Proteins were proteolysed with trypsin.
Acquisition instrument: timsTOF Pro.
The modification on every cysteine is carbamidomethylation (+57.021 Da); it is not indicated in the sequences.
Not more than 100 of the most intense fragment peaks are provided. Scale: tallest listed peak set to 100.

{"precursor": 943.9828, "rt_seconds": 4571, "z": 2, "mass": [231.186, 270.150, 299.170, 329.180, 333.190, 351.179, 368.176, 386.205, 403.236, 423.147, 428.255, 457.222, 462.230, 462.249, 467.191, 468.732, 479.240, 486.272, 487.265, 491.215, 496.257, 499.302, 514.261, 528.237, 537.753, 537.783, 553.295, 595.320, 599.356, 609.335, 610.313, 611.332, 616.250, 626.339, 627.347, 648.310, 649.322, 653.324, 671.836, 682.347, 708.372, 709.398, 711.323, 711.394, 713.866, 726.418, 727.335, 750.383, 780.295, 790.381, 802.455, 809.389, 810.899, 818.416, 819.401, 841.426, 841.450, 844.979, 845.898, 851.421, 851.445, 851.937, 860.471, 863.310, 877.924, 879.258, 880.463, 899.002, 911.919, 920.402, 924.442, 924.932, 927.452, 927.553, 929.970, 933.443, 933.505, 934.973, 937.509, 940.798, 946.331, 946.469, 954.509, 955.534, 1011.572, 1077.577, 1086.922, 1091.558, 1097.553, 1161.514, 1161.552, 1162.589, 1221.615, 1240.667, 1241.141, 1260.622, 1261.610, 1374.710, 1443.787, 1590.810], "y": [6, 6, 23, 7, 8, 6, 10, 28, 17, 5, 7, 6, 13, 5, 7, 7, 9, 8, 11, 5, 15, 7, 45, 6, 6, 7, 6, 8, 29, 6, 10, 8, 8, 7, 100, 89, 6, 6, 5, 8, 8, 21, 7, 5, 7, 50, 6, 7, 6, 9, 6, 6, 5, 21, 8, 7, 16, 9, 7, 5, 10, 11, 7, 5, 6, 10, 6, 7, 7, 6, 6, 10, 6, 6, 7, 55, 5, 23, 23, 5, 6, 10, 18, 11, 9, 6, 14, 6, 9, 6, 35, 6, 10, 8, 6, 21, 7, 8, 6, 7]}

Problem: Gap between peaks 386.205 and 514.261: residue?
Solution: A residue mass of 128.059, that of glutamine (Q), matches the observed gap of 128.056.

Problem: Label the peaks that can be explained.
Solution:
333.19	y3
462.23	y4
648.31	y5
818.42	y7
933.44	y8
1161.55	y10
1260.62	y11
851.45	y15 2+
299.17	b3
386.21	b4
514.26	b5
627.35	b6
726.42	b7
841.45	b8
496.26	b5-H2O
609.34	b6-H2O
610.31	b6-NH3
937.51	b9-NH3
934.97	prec-H2O 2+
329.18	internal LSQ

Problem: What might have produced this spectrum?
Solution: NALSQIVDIDGIWEGTR, probability 0.99

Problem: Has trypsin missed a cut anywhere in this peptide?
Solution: The peptide contains none.